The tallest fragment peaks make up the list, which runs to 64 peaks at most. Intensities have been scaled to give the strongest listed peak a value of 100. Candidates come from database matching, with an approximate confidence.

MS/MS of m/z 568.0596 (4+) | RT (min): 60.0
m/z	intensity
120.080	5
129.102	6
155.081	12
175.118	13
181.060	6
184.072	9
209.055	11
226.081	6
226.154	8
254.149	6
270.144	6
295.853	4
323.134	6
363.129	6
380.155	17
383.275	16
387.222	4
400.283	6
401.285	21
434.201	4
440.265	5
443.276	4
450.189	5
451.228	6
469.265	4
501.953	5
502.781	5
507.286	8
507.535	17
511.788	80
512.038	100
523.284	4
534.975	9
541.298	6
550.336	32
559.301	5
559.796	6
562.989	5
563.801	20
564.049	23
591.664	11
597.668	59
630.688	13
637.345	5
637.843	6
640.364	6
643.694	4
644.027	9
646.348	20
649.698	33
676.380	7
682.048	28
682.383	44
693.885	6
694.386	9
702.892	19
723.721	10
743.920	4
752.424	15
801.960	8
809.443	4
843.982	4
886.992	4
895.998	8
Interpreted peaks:
ion	m/z
y1	175.12
y6^2+	443.28
y6^3+	295.85
y10^2+	646.35
y11^2+	702.89
y12^2+	752.42
y12^3+	501.95
y13^2+	801.96
y13^3+	534.98
y15^2+	896.00
y15^3+	597.67
y16^3+	630.69
y17^3+	649.70
y18^3+	682.05
y18^4+	511.79
b2	226.08
b3	323.13
b4	380.16
y10-H2O^2+	637.35
y11-H2O^2+	693.89
y15-H2O^2+	886.99
b2-NH3	209.06
b4-NH3	363.13
parent-NH3^4+	563.80
PG internal	155.08
PGV internal	254.15
VSTV internal	387.22
PGVSTV internal	541.30
y18^4+ iso1	512.04
parent-NH3^4+ iso1	564.05
y10-H2O^2+ iso1	637.84
y18^3+ iso1	682.38
y11-H2O^2+ iso1	694.39
Possible sequences:
#1 (pyro)-QNPGVSTVVLGAYDLRRRER, probability 99%
Modified residues: cyclisation to pyroglutamate on the N-terminus | Elemental formula: C97H161N33O30 | Error: +0.3 ppm | Cleavages seen: 10 of 19 | Protein: Azurocidin (AZU1, P20160) | Location: 72-91 | Protein's organism: Homo sapiens | Observed mass: 2268.209 Da | Order taken from the database: Q1-N2, S6-T7, G11-D14, L15-E19

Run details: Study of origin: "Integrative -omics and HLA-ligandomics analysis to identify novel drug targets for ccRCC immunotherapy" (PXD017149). The material is from Homo sapiens. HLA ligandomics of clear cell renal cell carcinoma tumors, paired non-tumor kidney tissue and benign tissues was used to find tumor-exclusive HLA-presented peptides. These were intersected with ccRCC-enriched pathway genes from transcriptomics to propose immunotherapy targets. Protease digestion: not performed. Mass spectrometer LTQ Orbitrap, fragmentation HCD.